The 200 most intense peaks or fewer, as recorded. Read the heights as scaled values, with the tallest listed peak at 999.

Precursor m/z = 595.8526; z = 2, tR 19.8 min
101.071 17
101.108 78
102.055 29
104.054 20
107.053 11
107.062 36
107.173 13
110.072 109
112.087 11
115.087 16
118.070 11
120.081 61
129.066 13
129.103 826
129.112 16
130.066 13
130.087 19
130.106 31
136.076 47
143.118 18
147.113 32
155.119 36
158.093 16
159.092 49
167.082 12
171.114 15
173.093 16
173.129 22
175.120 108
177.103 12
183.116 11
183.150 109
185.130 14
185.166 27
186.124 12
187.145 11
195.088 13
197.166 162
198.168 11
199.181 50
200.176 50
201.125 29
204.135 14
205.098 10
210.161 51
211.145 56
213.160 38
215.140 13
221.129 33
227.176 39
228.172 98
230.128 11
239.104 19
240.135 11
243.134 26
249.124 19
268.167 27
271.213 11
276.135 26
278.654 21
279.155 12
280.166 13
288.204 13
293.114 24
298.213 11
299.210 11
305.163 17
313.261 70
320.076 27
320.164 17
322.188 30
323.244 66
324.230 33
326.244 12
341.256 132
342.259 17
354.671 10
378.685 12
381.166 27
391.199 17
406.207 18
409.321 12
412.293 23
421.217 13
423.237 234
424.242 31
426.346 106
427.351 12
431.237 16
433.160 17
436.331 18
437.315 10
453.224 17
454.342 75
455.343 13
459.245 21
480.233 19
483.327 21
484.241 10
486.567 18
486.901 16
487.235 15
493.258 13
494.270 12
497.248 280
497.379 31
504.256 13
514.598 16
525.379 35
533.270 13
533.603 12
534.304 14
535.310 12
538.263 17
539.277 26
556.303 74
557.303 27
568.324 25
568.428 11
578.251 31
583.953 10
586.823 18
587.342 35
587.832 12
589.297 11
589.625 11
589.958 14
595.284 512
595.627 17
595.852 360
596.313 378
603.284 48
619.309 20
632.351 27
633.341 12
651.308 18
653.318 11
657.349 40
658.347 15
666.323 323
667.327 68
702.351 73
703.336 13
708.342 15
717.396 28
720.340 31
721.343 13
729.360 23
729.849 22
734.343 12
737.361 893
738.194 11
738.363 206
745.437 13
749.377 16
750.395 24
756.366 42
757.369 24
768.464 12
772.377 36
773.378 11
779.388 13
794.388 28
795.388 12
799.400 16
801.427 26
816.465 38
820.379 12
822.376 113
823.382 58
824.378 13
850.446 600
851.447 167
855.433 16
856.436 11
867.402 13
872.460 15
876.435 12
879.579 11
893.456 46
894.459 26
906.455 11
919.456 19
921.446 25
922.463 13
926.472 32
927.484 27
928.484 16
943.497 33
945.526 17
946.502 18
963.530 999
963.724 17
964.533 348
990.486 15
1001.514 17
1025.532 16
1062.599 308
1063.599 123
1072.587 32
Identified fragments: {"175.12": "y1", "322.19": "y2", "423.24": "y3", "538.26": "y4", "666.32": "y6", "737.36": "y7", "850.45": "y8", "963.53": "y9", "1062.60": "y10", "228.17": "b2", "341.26": "b3", "454.34": "b4", "525.38": "b5", "768.46": "b8", "158.09": "y1-17", "305.16": "y2-17", "406.21": "y3-17", "720.34": "y7-17", "945.53": "y9-18", "946.50": "y9-17", "210.16": "b2-18", "211.15": "b2-17", "323.24": "b3-18", "324.23": "b3-17", "436.33": "b4-18", "437.32": "b4-17", "101.11": "a1", "200.18": "a2", "313.26": "a3", "426.35": "a4", "587.34": "prec-17^2", "595.85": "prec^2", "101.07": "int(AG-28)", "129.07": "int(AG)", "185.13": "int(IA)", "185.17": "int(VL-28)", "199.18": "int(LI-28)", "213.16": "int(VL)", "221.13": "int(TF-28)", "227.18": "int(LI)", "249.12": "int(TF)", "298.21": "int(LIA)", "326.24": "int(VLI)", "112.09": "R-17 immonium", "120.08": "F immonium", "342.26": "b3 M+1", "424.24": "y3 M+1", "427.35": "a4 M+1", "455.34": "b4 M+1", "667.33": "y6 M+1", "721.34": "y7-17 M+1", "738.36": "y7 M+1", "851.45": "y8 M+1", "964.53": "y9 M+1", "1063.60": "y10 M+1"}
Ranking: {"KVLIAAGDTFR": "secure"}
Modified residues: none
Elemental formula: C54H91N15O15
Monoisotopic mass: 1189.6819 Da
Bond coverage: 9 of 10
Protein: Signal recognition particle receptor FtsY (ftsY, Q726P7)
Protein positions: 310-320

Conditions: The study's record names Nitratidesulfovibrio vulgaris str. Hildenborough and Methanococcus maripaludis S2. The digest was prepared with trypsin. Fragmentation: HCD; instrument: Orbitrap Exploris 480.